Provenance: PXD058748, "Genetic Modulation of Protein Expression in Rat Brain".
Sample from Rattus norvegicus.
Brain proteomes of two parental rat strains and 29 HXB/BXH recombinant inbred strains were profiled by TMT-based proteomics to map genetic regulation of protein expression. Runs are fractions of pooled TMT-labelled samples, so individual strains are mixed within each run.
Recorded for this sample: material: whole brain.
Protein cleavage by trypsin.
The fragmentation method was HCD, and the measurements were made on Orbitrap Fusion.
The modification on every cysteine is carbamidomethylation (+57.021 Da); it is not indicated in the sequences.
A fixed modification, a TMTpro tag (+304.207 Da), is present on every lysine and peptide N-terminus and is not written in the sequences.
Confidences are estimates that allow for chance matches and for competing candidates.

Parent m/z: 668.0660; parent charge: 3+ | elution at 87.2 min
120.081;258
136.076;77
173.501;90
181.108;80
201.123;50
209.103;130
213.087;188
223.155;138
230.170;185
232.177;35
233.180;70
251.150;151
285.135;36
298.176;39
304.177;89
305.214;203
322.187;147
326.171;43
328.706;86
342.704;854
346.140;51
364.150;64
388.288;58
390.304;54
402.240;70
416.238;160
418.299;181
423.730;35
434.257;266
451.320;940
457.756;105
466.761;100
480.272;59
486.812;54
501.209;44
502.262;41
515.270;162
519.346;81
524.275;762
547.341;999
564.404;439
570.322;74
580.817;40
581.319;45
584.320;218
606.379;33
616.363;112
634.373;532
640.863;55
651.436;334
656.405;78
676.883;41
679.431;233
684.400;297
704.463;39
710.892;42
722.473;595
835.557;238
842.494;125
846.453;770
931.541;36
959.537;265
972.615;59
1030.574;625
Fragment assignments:
451.320 → y1 +K
564.404 → y2 +L
651.436 → y3 +S
722.473 → y4 +A
835.557 → y5 +L
972.615 → y6 +H
486.812 → y6^2+
434.257 → b1 +E
547.341 → b2 +L
634.373 → b3 +S
846.453 → b5 +PD
959.537 → b6 +I
1030.574 → b7 +A
584.320 → b8^2+ +H
640.863 → b9^2+ +L
704.463 → y4-H2O
616.363 → b3-H2O
710.892 → b11-H2O^2+
519.346 → a2
606.379 → a3
931.541 → a6
181.108 → int(AH-CO)
201.123 → int(LS)
209.103 → int(AH)
213.087 → int(PD)
223.155 → int(HL-CO)
251.150 → int(HL)
298.176 → int(LSP)
322.187 → int(IAH)
326.171 → int(PDI)
305.214 → cleaved tag
Peptide matches:
1. ELSPDIAHLASLK | 99%
PTMs: only the fixed ones; Molecular formula: C78[13C]14H154N18[15N]4O26; Calculated mass: 2001.1756 Da; Error: +0.3 ppm; Matched intensity: 63%; Cleavages seen: 11 of 12; Residues whose order the peaks leave open: P4-D5